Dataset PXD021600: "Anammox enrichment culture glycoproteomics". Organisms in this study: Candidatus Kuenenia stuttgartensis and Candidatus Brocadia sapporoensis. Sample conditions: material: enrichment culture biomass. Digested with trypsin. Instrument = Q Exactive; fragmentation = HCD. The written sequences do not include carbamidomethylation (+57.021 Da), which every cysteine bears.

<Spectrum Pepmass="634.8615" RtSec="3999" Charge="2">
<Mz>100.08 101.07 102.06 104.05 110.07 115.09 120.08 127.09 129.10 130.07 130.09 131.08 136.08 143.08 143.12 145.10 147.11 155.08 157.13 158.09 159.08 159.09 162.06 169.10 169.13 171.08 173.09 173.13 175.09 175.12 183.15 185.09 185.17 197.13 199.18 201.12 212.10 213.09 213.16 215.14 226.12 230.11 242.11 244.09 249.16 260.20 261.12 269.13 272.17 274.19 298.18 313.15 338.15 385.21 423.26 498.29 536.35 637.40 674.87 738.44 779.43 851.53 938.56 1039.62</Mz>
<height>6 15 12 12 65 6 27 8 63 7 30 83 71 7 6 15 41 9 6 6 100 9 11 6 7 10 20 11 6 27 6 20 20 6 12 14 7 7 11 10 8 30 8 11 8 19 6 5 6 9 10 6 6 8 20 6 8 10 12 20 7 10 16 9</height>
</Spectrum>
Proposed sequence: SAATSLTTLYLK
Confidence: 99%
PTMs: none
Elemental formula: C57H97N13O19
Calculated mass: 1267.7024 Da
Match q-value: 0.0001
From protein: Ammonium transport protein amtB (amtB/amt1, Q1PV65)
Location: 148-159
Species: Kuenenia stuttgartiensis
Observed mass: 1267.708 Da
Order not fixed by the main ion series: S1-A2
Fragment matches: int(AA-28) at 115.09, y1-18 at 129.10, y1-17 at 130.09, a2 at 131.08, Y immonium at 136.08, int(AA) at 143.08, int(AT-28) at 145.10, y1 at 147.11, int(AT-18) at 155.08, b2 at 159.08, int(AT) at 173.09, int(SL-28) at 173.13, int(LT-18) at 197.13, int(SL) at 201.12, b3-18 at 212.10, int(LT) at 215.14, b3 at 230.11, y2 at 260.20, b4-18 at 313.15, y3 at 423.26, y4 at 536.35, y5 at 637.40, y6 at 738.44, y7 at 851.53, y8 at 938.56, y9 at 1039.62